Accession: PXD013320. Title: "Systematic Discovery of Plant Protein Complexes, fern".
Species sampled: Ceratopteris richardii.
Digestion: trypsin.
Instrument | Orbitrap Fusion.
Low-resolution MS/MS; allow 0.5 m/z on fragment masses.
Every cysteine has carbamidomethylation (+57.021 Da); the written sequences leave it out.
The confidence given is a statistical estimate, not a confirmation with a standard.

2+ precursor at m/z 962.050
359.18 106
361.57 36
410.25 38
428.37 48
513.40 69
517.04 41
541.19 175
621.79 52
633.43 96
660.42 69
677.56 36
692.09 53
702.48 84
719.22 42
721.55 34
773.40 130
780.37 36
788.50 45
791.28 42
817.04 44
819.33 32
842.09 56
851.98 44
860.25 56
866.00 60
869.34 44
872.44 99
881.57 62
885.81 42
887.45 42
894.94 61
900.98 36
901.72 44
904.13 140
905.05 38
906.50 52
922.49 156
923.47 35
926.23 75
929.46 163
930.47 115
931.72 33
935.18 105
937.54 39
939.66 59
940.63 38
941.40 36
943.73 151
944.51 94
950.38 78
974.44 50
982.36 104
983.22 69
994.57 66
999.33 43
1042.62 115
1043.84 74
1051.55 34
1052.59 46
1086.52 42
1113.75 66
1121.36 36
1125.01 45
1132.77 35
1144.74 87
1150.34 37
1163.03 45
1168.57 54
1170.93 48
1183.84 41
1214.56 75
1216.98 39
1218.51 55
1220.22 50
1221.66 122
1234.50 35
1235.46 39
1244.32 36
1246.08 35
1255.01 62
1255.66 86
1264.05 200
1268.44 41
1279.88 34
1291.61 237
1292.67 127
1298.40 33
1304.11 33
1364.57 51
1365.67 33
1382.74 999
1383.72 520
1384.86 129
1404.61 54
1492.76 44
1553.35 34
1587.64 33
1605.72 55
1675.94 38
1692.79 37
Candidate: ADIAGLPATALGVAAQAALTK 99%
Elemental formula: C85H147N23O27; Calculated mass: 1922.0837 Da; Intensity explained: 37%; Backbone bonds with an ion: 9 of 20; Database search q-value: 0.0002; Measured neutral mass: 1922.085 Da; Order not shown by the fragments: A1-L6, P7-A8, T9-A10, Q16-L19, T20-K21
Peaks accounted for: 541.19 b6 | 702.48 y7 | 773.40 y8 | 872.44 y9 | 881.57 b10 | 929.46 y10 | 930.47 y10 iso1 | 994.57 b11 | 1042.62 y11 | 1051.55 b12 | 1214.56 y13 | 1221.66 b14 | 1292.67 b15 | 1382.74 y15 | 1383.72 y15 iso1 | 1675.94 b19